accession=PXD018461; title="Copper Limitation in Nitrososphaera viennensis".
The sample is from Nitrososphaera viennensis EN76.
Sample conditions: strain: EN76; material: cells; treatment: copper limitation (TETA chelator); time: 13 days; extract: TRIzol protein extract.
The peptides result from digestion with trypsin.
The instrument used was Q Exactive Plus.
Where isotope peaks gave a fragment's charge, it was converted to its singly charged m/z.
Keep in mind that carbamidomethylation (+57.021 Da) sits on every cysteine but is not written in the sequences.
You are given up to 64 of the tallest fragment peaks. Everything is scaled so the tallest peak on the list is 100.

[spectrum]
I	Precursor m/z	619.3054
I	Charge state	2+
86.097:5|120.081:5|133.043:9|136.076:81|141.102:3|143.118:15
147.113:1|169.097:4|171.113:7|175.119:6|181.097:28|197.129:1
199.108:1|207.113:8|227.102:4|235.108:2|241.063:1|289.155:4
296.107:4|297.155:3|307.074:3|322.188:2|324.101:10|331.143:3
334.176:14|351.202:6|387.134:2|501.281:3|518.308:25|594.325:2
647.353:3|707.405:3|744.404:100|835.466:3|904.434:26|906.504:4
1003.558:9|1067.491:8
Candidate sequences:
- GLYCPEPVFR (0.99)
Error: +0.1 ppm; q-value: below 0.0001; Species: Nitrososphaera viennensis; Neutral mass: 1236.596 Da; Order not shown by the fragments: G1-L2, P7-V8
Fragment ions:
744.404  y6
136.076  immonium Y
904.434  y7
518.308  y4
143.118  a2
334.176  b3
324.101  internal YC
133.043  immonium C(cam)
1067.491  y8
171.113  b2
175.119  y1
120.081  immonium F
86.097  immonium L/I
296.107  internal YC-CO
227.102  internal PE
647.353  y5
501.281  y4-NH3
387.134  internal CPE
322.188  y2
199.108  internal PE-CO
197.129  internal PV